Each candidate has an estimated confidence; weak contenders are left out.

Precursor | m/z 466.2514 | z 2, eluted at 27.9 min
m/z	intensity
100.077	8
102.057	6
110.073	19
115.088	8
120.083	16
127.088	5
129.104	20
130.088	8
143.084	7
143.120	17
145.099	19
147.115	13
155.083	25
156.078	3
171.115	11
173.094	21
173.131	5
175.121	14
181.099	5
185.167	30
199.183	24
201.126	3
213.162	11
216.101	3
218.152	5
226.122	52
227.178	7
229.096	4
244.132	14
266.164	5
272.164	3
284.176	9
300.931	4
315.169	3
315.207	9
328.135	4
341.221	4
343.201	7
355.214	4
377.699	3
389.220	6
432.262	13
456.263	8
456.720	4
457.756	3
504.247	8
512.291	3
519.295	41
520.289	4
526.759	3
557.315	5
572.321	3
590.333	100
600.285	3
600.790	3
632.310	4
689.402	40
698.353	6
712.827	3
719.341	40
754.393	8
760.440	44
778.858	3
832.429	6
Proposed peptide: VLSQDVDR, fairly high
Theoretical neutral mass: 930.4771 Da; Precursor mass error: +12.0 ppm; Bond coverage: 6 of 7; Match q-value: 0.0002; Taxon: Leuconostoc gasicomitatum
Fragment assignments: y1 (175.121); y3 (389.220); y4 (504.247); y5 (632.310); y6 (719.341); y7 (832.429); b2 (213.162); a2 (185.167)

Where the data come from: Recorded for this sample: material: bacterial cells; medium: meat simulation medium; time: exponential growth phase. enzyme=trypsin. Instrument used: Q Exactive HF-X. Fragmentation used: HCD.